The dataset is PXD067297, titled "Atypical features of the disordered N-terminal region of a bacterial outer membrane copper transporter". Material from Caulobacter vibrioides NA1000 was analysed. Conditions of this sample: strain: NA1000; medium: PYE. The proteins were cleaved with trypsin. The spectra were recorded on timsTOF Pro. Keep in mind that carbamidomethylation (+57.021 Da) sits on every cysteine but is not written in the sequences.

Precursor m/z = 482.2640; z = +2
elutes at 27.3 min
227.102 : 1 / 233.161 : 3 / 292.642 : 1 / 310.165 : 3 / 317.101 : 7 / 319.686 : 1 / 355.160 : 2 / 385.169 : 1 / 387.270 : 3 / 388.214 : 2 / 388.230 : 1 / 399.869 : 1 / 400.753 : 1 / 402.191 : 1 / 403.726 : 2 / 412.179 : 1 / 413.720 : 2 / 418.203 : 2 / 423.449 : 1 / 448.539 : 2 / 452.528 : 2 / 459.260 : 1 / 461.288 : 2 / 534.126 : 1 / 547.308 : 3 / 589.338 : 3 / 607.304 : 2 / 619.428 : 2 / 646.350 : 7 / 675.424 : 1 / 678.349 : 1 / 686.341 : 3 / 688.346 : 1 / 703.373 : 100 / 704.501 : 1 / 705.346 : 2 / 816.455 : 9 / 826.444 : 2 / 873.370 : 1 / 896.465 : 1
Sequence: FIGGSDIVR (prob. 0.99)
Modifications: none
Molecular formula: C43H70N12O13
Monoisotopic mass: 962.5185 Da
Precursor error: -5.3 ppm
Explained intensity: 69%
Backbone bonds with an ion: 5 of 8
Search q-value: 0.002
Protein match: Glutaredoxin (CCNA_02591, A0A0H3CA63)
Residues: 85-93
Neutral mass: 962.513 Da
Residues the ladder does not order: S5-D6, I7-R9
Fragment ions:
227.102 : 1 "none" / 233.161 : 3 "a2" / 292.642 : 1 "none" / 310.165 : 3 "none" / 317.101 : 7 "none" / 319.686 : 1 "none" / 355.160 : 2 "none" / 385.169 : 1 "none" / 387.270 : 3 "y3" / 388.214 : 2 "none" / 388.230 : 1 "none" / 399.869 : 1 "none" / 400.753 : 1 "none" / 402.191 : 1 "none" / 403.726 : 2 "none" / 412.179 : 1 "none" / 413.720 : 2 "none" / 418.203 : 2 "none" / 423.449 : 1 "none" / 448.539 : 2 "none" / 452.528 : 2 "none" / 459.260 : 1 "none" / 461.288 : 2 "none" / 534.126 : 1 "none" / 547.308 : 3 "none" / 589.338 : 3 "y5" / 607.304 : 2 "none" / 619.428 : 2 "none" / 646.350 : 7 "y6" / 675.424 : 1 "none" / 678.349 : 1 "none" / 686.341 : 3 "y7-17" / 688.346 : 1 "none" / 703.373 : 100 "y7" / 704.501 : 1 "none" / 705.346 : 2 "none" / 816.455 : 9 "y8" / 826.444 : 2 "none" / 873.370 : 1 "none" / 896.465 : 1 "none"